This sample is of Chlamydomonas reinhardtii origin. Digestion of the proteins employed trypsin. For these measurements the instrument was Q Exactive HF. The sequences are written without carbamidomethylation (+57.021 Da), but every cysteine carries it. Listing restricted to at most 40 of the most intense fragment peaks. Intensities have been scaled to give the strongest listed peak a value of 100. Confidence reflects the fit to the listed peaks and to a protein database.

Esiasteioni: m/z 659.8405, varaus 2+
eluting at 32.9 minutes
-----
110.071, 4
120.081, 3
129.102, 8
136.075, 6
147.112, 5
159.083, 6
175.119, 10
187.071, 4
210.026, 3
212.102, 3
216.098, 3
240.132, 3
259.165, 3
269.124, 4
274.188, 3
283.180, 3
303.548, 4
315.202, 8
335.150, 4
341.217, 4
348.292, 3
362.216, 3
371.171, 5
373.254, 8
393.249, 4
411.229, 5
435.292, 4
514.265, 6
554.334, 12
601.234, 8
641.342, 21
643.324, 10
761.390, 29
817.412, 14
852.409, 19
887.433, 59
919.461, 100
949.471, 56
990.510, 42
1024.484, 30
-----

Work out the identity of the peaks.
175.119 y1 +R | 274.188 y2 +V | 373.254 y3 +V | 761.390 y6 +WSD | 919.461 y8 +GT | 990.510 y9 +A | 216.098 int GGT

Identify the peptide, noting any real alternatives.
LGGTAGTWSDVVR
P(correct): 99%
Next best: none

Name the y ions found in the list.
y1, y2, y3, y6, y8 and y9.

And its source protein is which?
Adrenodoxin reductase (EZY10, A2PZC1), residues 381 to 393.